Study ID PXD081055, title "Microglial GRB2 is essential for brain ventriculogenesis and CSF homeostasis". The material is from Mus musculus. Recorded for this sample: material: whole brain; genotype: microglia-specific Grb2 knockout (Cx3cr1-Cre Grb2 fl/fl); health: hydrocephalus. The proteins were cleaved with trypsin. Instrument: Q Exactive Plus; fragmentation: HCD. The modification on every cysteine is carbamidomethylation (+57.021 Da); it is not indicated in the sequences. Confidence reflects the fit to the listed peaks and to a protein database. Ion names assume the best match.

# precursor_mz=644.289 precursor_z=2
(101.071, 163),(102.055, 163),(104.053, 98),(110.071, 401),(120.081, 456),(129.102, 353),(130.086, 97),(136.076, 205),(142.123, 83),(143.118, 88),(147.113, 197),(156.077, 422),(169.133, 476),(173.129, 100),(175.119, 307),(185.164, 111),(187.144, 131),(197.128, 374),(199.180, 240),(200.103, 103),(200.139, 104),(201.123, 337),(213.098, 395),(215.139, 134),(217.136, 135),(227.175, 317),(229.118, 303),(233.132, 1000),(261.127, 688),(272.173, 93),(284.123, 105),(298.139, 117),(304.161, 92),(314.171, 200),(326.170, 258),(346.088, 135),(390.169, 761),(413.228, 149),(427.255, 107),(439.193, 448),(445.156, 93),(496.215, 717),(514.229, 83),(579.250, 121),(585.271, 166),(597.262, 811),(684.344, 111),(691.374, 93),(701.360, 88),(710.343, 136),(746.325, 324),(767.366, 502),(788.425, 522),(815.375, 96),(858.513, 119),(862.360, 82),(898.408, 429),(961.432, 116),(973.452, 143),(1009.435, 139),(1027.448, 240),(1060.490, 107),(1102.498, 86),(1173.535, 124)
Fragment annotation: [(102.055, "Imm-E"), (104.053, "Imm-M"), (110.071, "Imm-H"), (156.077, "y1"), (187.144, "internal IT-CO"), (197.128, "b2-CH4SO"), (213.098, "y2"), (215.139, "internal IT"), (233.132, "a2"), (261.127, "b2"), (284.123, "internal GPE"), (326.170, "b3-CH4SO"), (390.169, "b3"), (439.193, "y4"), (496.215, "y5"), (514.229, "y10++"), (579.250, "y6-H2O"), (597.262, "y6"), (710.343, "y7"), (767.366, "y8"), (898.408, "y9"), (1009.435, "y10-H2O"), (1027.448, "y10")]
Sequences that fit:
1) M(ox)LEMGITGPEGH, probability 0.99
Mods: oxidation on M1
Elemental formula: C53H86N14O19S2
Calculated mass: 1286.5635 Da
Matched intensity: 54%
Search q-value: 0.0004
Taxon: Mus musculus
Observed mass: 1286.563 Da